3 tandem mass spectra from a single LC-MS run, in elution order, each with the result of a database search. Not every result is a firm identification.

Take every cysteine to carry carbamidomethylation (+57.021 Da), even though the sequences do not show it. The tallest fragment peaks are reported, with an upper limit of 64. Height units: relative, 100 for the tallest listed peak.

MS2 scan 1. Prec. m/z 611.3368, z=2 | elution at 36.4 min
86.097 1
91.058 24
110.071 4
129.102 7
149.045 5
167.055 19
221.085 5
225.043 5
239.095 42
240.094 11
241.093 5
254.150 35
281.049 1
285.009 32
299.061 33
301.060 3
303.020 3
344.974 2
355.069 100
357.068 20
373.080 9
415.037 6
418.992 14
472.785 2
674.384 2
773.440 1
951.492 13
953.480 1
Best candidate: unassigned

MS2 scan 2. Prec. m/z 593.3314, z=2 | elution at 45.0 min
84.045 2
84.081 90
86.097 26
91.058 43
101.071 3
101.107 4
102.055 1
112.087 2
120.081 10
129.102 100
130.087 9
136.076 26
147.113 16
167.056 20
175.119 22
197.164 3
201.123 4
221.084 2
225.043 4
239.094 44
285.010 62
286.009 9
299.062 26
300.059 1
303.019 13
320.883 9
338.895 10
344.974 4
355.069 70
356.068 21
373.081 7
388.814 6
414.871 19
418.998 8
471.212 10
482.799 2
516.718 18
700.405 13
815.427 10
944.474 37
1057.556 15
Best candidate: KIEDAVNAAVR
ID confidence: probable, 85%
Monoisotopic mass: 1184.6513 Da
Peak identities:
mz,ion
175.119,y1 +R
700.405,y7
815.427,y8 +D
944.474,y9 +E
1057.556,y10 +I
101.107,a1
84.045,imm. E-H2O
84.081,imm. K-NH3
86.097,imm. L/I
102.055,imm. E
112.087,imm. R-NH3

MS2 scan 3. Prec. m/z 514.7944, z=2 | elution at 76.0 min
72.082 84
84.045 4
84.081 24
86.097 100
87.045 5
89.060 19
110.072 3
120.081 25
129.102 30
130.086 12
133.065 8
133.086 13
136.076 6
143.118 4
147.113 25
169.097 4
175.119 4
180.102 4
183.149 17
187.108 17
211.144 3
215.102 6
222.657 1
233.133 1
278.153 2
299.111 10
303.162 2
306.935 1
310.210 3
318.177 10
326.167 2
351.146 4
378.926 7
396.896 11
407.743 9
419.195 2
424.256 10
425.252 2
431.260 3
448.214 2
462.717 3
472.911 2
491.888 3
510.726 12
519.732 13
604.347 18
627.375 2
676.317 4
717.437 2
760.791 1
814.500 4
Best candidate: VDPLVNLMK
ID confidence: favoured, 75%
Peak identities:
mz,ion
147.113,y1 +K
278.153,y2 +M
604.347,y5 +VNL
717.437,y6 +L
407.743,y7++ +P
215.102,b2 +VD
129.102,y1-H2O
130.086,y1-NH3
187.108,a2
183.149,internal PL-CO
211.144,internal PL
310.210,internal PLV
424.256,internal PLVN
72.082,imm. V
84.081,imm. K-NH3
86.097,imm. L/I

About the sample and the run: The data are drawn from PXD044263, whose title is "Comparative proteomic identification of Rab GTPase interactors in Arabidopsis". Organism(s): Arabidopsis thaliana. Sample conditions: strain: Col-0; material: roots; treatment: naphthyl acetic acid; dose: 5 µM; time: 3 days after treatment (17 days growth); medium: 0.3x Murashige and Skoog, 1% sucrose, liquid; extract: anti-GFP co-immunoprecipitation of crosslinked microsomes. Digestion enzyme: trypsin. MS used: Q Exactive.